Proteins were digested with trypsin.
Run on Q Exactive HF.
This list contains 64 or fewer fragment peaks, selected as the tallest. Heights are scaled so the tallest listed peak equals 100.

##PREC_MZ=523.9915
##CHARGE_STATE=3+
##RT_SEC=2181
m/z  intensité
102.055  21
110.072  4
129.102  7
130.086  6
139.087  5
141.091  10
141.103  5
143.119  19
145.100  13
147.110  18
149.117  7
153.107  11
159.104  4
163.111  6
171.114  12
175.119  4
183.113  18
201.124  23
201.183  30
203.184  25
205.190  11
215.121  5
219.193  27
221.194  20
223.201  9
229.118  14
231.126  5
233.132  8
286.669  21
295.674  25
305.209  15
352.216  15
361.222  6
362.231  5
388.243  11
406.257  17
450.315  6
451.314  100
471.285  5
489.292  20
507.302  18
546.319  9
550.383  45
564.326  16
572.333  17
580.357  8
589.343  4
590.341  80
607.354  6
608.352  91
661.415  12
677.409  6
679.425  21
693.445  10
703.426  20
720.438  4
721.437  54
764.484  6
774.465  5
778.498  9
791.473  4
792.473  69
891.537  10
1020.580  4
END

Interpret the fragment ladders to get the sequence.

Converting the precursor at m/z 523.9915 (3+) to neutral mass gives 1568.953 Da.

The y ladder begins at 19.018 (water plus a proton) and is read from the C-terminus:
y1 451.314: +432.296 = K(+304.21)
y2 550.383: +99.069 = V
y3 679.425: +129.042 = E
y4 778.498: +99.073 = V
Step from the last y ion to MH+: 791.46 = a stretch that the mass alone does not identify

Series: b; read from: N-terminus; start: a proton (1.007):
b1 406.257: +405.250 = T with the terminal +304.21
b2 507.302: +101.045 = T
b3 608.352: +101.050 = T
b4 721.437: +113.085 = L/I
b5 792.473: +71.036 = A
b6 891.537: +99.064 = V
b7 1020.580: +129.043 = E
From the end of the b ladder to the whole peptide (MH+, less water): 531.37 = a gap consistent with K(+304.21) + V

With a calculated mass of 1568.960 Da, [+304.2054]-TTTIAVEVK[+304.2054] is the matched peptide. Note that the steps do not separate L from I.

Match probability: 0.99
Peak identities:
Imm-E	102.055
VE-CO internal	201.124
VE internal	229.118
tag ion	305.209
b(1)	406.257
y(1)	451.314
b(2)-H2O	489.292
b(2)	507.302
y(2)	550.383
a(3)	580.357
b(3)-H2O	590.341
b(3)	608.352
y(3)-H2O	661.415
y(3)	679.425
a(4)	693.445
b(4)-H2O	703.426
b(4)	721.437
b(5)-H2O	774.465
y(4)	778.498
b(5)	792.473
b(6)	891.537
b(7)	1020.580